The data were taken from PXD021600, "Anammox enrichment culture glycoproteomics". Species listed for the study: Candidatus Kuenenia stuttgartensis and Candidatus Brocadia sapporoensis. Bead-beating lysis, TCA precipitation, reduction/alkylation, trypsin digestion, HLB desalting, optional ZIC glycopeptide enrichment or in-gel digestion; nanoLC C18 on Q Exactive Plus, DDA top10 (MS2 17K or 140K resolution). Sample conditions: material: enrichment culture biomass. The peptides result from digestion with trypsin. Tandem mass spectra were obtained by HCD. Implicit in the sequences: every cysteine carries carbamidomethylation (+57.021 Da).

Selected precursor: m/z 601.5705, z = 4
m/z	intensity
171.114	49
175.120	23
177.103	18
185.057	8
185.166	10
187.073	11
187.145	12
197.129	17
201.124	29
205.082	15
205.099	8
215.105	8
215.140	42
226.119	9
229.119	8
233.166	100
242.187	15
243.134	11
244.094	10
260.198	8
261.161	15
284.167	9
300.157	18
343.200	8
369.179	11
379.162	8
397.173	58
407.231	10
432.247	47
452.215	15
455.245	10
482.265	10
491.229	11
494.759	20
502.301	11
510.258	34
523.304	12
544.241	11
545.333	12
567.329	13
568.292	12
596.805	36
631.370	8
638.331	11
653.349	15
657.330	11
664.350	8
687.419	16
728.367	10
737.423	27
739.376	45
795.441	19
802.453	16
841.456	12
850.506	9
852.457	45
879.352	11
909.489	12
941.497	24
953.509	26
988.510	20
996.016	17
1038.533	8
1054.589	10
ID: GLELPVRVDVENETLTDRYGK
How sure: 0.90
Alternative assignments: n/a
Error: +3.6 ppm
Protein match: DNA-directed RNA polymerase subunit alpha (rpoA, Q1Q168)
Peaks accounted for: 171.114 -> b2, 739.376 -> y6, 852.457 -> y7, 953.509 -> y8, 300.157 -> b3, 996.016 -> y17(2+), 523.304 -> y4, 638.331 -> y5, 664.350 -> y17(3+)